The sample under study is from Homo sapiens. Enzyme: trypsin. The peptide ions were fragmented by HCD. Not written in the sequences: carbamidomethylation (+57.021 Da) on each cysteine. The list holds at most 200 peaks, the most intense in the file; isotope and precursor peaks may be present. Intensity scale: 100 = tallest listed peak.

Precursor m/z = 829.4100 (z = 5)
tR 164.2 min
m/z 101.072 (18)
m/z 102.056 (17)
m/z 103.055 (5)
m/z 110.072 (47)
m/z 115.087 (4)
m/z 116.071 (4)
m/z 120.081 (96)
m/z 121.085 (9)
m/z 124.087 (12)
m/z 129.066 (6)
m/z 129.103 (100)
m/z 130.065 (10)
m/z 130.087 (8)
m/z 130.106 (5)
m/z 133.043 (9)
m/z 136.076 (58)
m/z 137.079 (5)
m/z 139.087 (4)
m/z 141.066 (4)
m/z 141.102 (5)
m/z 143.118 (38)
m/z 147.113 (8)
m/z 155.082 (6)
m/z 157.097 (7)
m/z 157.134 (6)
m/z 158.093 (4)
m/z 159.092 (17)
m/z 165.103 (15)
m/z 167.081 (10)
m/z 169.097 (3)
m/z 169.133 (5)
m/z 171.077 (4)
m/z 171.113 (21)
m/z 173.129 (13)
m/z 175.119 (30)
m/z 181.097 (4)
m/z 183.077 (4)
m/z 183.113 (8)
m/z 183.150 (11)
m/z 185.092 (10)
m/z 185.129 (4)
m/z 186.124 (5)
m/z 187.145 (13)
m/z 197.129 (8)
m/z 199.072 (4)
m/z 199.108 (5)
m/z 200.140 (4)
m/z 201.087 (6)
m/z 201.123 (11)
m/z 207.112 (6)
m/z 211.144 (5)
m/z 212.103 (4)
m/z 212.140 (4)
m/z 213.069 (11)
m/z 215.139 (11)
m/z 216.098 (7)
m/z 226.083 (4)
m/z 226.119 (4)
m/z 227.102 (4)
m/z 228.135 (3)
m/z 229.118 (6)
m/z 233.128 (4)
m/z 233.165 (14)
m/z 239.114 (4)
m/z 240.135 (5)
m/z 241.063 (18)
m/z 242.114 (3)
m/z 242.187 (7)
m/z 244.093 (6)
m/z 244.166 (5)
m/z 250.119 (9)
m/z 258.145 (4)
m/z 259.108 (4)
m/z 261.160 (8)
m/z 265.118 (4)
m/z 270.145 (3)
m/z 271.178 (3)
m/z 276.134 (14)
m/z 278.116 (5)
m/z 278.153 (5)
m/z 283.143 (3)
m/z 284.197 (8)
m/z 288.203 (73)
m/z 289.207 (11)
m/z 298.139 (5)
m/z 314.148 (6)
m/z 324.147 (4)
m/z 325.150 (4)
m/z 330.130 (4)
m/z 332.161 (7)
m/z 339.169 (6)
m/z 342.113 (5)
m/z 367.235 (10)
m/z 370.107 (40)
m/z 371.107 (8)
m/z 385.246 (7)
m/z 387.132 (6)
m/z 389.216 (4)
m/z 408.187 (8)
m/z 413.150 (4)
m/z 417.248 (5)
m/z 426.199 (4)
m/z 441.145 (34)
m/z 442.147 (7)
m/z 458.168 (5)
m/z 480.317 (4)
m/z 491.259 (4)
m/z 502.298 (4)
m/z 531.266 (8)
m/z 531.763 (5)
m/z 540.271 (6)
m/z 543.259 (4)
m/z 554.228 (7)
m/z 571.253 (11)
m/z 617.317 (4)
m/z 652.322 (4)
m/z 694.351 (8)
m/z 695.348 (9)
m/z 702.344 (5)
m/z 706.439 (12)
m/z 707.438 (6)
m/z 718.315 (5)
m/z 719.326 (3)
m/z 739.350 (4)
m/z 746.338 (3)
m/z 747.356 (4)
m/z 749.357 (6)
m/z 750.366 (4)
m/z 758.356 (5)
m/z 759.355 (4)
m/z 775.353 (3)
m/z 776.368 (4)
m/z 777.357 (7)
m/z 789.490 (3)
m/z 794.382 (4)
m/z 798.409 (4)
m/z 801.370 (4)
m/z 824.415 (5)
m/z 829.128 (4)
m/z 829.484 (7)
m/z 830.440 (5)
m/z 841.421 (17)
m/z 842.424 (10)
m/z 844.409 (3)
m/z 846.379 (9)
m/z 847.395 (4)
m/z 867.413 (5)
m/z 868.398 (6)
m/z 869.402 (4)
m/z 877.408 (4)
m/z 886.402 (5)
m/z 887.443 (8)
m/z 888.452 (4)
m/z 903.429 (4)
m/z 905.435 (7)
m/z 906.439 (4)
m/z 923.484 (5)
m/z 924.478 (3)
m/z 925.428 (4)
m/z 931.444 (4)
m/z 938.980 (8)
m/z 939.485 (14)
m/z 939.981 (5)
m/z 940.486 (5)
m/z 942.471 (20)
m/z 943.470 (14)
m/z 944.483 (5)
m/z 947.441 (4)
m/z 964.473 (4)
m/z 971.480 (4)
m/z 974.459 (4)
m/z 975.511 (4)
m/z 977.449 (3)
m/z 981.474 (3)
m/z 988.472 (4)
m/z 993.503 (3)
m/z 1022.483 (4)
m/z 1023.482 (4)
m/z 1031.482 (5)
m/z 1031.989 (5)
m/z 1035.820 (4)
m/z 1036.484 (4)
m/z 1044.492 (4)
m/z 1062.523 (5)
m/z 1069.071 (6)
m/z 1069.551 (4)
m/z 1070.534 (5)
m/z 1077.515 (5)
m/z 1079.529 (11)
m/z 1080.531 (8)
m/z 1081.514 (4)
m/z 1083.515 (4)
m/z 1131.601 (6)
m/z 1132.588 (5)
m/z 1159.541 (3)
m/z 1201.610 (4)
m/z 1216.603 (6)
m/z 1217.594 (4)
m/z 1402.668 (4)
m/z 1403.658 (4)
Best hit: GILTLK(ac)YPMEHGIITNWDDMEKIWHHTFYNELR
P(correct): 55%
Close rivals: GILTLKYPMEHGIITNWDDMEK(ac)IWHHTFYNELR (prob. 25%); (ac)-GILTLKYPMEHGIITNWDDMEKIWHHTFYNELR (prob. 10%)
Same sequence; the site is what is uncertain.
Precursor neutral mass: 4142.014 Da
Explained peaks, taking the likeliest candidate:
mz,ion
102.056,imm E
110.072,imm H
120.081,imm F
121.085,imm F 13C
136.076,imm Y
137.079,imm Y 13C
143.118,a2
158.093,y1-NH3
159.092,imm W
171.113,b2
175.119,y1
271.178,y2-NH3
284.197,b3
288.203,y2
289.207,y2 13C
339.169,y5-NH3²⁺
367.235,b4-H2O
385.246,b4
417.248,y3
480.317,b5-H2O
531.266,y8-H2O²⁺
531.763,y8-H2O²⁺ 13C
540.271,y8²⁺
554.228,internal FYNE
694.351,y5
841.421,y6
842.424,y6 13C
942.471,y7
943.470,y7 13C
1079.529,y8
1080.531,y8 13C
1216.603,y9
1402.668,y10